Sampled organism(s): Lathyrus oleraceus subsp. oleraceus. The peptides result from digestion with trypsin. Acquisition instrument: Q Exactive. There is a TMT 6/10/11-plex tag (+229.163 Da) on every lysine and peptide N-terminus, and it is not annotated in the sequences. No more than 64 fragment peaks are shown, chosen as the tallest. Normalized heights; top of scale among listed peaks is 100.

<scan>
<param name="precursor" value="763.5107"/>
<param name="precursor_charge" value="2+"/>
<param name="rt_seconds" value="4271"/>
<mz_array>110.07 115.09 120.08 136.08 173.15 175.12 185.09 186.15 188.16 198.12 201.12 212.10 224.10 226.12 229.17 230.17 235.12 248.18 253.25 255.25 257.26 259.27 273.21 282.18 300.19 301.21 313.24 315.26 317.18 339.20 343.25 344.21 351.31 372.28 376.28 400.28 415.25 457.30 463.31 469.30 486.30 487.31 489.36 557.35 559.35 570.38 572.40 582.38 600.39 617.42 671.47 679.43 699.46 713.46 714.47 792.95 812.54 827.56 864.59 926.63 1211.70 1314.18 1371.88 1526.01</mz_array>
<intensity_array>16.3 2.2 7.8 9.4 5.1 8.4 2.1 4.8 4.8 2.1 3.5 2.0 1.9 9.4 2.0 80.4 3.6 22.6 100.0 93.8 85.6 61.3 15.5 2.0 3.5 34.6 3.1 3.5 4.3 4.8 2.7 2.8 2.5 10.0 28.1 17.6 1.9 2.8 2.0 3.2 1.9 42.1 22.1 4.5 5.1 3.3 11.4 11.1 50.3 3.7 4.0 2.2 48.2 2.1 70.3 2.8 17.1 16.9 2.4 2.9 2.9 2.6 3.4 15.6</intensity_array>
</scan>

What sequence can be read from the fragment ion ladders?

The precursor ion at m/z 763.5107 carries charge 2+, so its neutral mass is 1525.007 Da.

y series, read from the C-terminus, starting from water plus a proton (19.018):
y1 376.28: +357.26 = K(+229.16)
y2 489.36: +113.08 = L/I
y3 617.42: +128.06 = Q
y4 714.47: +97.05 = P
y5 827.56: +113.09 = L/I
y6 926.63: +99.07 = V
Interval from the last y ion to the full peptide (MH+): 599.38 = a stretch that the mass alone does not identify

Here is the b series, read from the N-terminus and starting from a proton (1.007):
b1 301.21: +300.20 = A with the terminal +229.16
b2 400.28: +99.07 = V
b3 487.31: +87.03 = S
b4 600.39: +113.08 = L/I
b5 699.46: +99.07 = V
b6 812.54: +113.08 = L/I

With a calculated mass of 1525.001 Da, AVSLVLPQLK is the matched peptide. The masses do not tell L from I, so that choice is not read from the ladders.

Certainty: very high
Assignments:
230.17,intact tag
273.21,a1+
282.18,internal-VSL-H2O
300.19,internal-VSL
301.21,b1+
339.20,internal-LPQ
372.28,a2+
376.28,y1+
400.28,b2+
469.30,b3-H2O+
487.31,b3+
489.36,y2+
572.40,a4+
582.38,b4-H2O+
600.39,b4+
617.42,y3+
671.47,a5+
699.46,b5+
714.47,y4+
812.54,b6+
827.56,y5+
926.63,y6+
1526.01,prec+